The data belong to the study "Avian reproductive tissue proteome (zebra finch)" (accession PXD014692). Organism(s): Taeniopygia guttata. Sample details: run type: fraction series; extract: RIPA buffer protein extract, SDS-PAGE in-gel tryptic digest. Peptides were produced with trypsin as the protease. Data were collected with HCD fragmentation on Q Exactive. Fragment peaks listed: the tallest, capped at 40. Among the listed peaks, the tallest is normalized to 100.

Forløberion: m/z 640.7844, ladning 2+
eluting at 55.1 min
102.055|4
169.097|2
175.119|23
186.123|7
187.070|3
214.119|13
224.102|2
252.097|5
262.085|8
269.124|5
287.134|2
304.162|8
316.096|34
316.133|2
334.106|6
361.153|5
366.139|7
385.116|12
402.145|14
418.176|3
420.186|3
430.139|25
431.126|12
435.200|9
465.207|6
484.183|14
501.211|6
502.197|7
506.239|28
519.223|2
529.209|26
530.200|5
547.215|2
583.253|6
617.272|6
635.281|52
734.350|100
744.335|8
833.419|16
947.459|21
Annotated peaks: 102.055 = a1 | 175.119 = y1 | 186.123 = NV-CO internal | 187.070 = b2 | 214.119 = NV internal | 262.085 = M(+15.99)N internal | 287.134 = y2-NH3 | 304.162 = y2 | 316.096 = b3-H2O | 334.106 = b3 | 361.153 = M(+15.99)NV internal | 418.176 = y3-NH3 | 430.139 = b4-H2O | 431.126 = b4-NH3 | 435.200 = y3 | 506.239 = y4 | 519.223 = a5 | 529.209 = b5-H2O | 547.215 = b5 | 617.272 = y5-H2O | 635.281 = y5 | 734.350 = y6 | 833.419 = y7 | 947.459 = y8
Plausible peptides:
1. EGM(+15.99)NVVEAMER, probability 99%
Calculated monoisotopic mass: 1279.5537 Da; Error: +0.4 ppm; Share of listed intensity explained: 80%; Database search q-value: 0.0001; Residues whose order the peaks leave open: E1-G2